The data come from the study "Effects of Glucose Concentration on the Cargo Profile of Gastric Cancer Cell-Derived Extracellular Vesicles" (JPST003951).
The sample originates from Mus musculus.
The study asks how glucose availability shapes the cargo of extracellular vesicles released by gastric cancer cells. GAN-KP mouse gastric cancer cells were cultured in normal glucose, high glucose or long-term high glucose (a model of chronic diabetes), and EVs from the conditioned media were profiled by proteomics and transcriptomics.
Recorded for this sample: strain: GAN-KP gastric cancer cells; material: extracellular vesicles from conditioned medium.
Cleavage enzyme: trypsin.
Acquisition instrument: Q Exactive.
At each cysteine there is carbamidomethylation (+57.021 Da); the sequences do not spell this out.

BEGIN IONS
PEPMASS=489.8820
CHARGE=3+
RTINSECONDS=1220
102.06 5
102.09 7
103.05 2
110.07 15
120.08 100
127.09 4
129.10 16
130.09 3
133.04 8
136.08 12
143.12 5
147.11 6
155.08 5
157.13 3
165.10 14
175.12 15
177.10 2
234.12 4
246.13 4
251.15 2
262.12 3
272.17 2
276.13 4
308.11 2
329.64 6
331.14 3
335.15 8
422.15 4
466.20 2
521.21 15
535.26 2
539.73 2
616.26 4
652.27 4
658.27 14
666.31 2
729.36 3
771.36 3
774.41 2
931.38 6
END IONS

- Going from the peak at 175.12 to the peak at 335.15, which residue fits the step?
  The gap comes to 160.03. The residue that fits is cysteine (C) with carbamidomethylation, residue mass 160.03.

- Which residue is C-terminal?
  Arginine (R).

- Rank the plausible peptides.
  #1 FQNFCIHGECR (confidence 0.99)

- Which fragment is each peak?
  102.06,E immonium
110.07,H immonium
120.08,F immonium
133.04,C(cam) immonium
175.12,y1
234.12,NF-CO internal
251.15,IH internal
262.12,NF internal
276.13,b2
308.11,FC internal
329.64,y5++
335.15,y2
422.15,NFC internal
466.20,y7++
521.21,y4
539.73,y8++
652.27,y10-NH3++
658.27,y5
771.36,y6
931.38,y7

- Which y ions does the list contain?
  y1, y2, y4, y5, y6, y7 and y8.

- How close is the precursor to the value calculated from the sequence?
  The calculated m/z equals 489.8801; accordingly, the error equals +4.0 ppm.